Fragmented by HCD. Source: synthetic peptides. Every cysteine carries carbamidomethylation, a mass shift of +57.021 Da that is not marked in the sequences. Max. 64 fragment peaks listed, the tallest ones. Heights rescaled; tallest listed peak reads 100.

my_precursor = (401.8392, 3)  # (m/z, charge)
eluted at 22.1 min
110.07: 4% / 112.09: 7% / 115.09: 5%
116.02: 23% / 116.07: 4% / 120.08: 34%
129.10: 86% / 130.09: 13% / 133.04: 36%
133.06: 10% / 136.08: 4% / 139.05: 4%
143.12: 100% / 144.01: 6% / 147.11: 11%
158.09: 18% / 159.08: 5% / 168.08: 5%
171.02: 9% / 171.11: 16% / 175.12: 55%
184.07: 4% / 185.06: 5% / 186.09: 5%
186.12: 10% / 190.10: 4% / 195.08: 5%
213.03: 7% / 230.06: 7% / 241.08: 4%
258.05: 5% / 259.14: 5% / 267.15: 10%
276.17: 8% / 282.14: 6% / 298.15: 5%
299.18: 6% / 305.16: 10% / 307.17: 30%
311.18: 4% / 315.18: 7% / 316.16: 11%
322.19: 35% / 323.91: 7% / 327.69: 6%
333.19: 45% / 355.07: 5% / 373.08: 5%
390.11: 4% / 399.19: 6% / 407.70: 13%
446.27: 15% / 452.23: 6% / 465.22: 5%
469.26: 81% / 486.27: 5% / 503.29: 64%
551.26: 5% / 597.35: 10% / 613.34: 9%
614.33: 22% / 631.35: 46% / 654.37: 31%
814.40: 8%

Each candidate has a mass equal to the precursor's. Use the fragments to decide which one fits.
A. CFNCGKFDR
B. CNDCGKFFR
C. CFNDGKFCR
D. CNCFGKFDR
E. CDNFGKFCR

B, which is CNDCGKFFR. The b and y ion matches total 1 for A, 11 for B, 2 for C, 2 for D and 5 for E.

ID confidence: high, 99%
Peak labels:
- 112.09: immonium R-NH3
- 120.08: immonium F
- 133.04: a1
- 158.09: y1-NH3
- 175.12: y1
- 258.05: b2-NH3
- 299.18: y4++
- 305.16: y2-NH3
- 322.19: y2
- 327.69: y5++
- 373.08: b3-NH3
- 390.11: b3
- 399.19: y6-NH3++
- 407.70: y6++
- 452.23: y3-NH3
- 465.22: y7++
- 469.26: y3
- 597.35: y4
- 654.37: y5
- 814.40: y6